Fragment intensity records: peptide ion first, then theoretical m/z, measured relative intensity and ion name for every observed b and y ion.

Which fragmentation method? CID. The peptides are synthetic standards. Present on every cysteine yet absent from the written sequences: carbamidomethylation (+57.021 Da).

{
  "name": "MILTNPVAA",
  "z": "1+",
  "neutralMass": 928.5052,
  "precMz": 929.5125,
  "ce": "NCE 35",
  "peaks": [[357.213,31,"y4"],[358.216,9,"b3"],[459.264,1,"b4"],[471.256,18,"y5"],[572.304,13,"y6"],[573.307,49,"b5"],[670.359,8,"b6"],[685.388,16,"y7"],[769.428,36,"b7"],[798.472,5,"y8"],[840.465,100,"b8"]]
}

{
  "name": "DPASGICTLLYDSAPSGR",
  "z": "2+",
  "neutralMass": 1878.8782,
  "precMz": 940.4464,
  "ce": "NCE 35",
  "peaks": [[284.124,2,"b3"],[371.156,4,"b4"],[416.225,70,"y4"],[428.178,7,"b5"],[487.262,28,"y5"],[539.780,2,"y10++"],[541.262,40,"b6"],[574.294,43,"y6"],[670.319,2,"y12++"],[689.321,75,"y7"],[701.292,23,"b7"],[726.861,7,"y13++"],[755.372,3,"y14++"],[798.888,6,"y15++"],[802.340,14,"b8"],[834.406,7,"y16++"],[852.385,100,"y8"],[882.933,20,"y17++"],[915.424,63,"b9"],[965.469,90,"y9"],[1028.508,97,"b10"],[1078.553,28,"y10"],[1179.600,36,"y11"],[1191.571,65,"b11"],[1306.598,32,"b12"],[1339.631,96,"y12"],[1393.630,18,"b13"],[1452.715,12,"y13"],[1464.667,76,"b14"],[1509.737,25,"y14"],[1561.720,2,"b15"],[1596.769,12,"y15"],[1648.752,2,"b16"],[1705.774,2,"b17"]]
}

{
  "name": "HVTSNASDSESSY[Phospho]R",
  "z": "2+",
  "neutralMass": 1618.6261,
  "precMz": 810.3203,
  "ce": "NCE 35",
  "peaks": [[237.135,14,"b2"],[338.182,5,"b3"],[406.680,2,"b8++"],[418.149,1,"y2"],[425.214,3,"b4"],[505.181,5,"y3"],[539.257,5,"b5"],[541.195,1,"y9++"],[558.234,2,"b11++"],[592.213,35,"y4"],[610.294,14,"b6"],[692.257,1,"y12++"],[697.326,7,"b7"],[721.255,2,"y5"],[741.791,3,"y13++"],[899.385,1,"b9"],[923.314,10,"y7"],[1010.346,30,"y8"],[1028.428,10,"b10"],[1081.383,12,"y9"],[1115.460,3,"b11"],[1195.426,11,"y10"],[1202.492,1,"b12"],[1282.458,24,"y11"],[1383.506,100,"y12"],[1445.522,2,"b13"],[1482.574,8,"y13"]]
}

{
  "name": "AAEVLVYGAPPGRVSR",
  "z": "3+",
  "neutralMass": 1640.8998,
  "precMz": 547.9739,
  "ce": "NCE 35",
  "peaks": [[272.124,5,"b3"],[371.193,9,"b4"],[384.727,100,"y7++"],[420.246,20,"y8++"],[448.757,46,"y9++"],[484.277,17,"b5"],[517.320,2,"y4"],[530.288,80,"y10++"],[579.823,51,"y11++"],[583.345,20,"b6"],[636.365,47,"y12++"],[641.351,2,"b13++"],[671.395,2,"y6"],[685.899,23,"y13++"],[690.885,1,"b14++"],[734.401,1,"b15++"],[746.408,18,"b7"],[750.420,37,"y14++"],[768.448,4,"y7"],[785.939,1,"y15++"],[803.430,6,"b8"],[874.467,37,"b9"]]
}

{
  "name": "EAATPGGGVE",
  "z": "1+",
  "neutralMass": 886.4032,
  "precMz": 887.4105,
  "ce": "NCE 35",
  "peaks": [[515.246,100,"y6"],[584.267,1,"b7"],[616.294,14,"y7"],[641.289,2,"b8"],[687.331,4,"y8"],[740.357,17,"b9"]]
}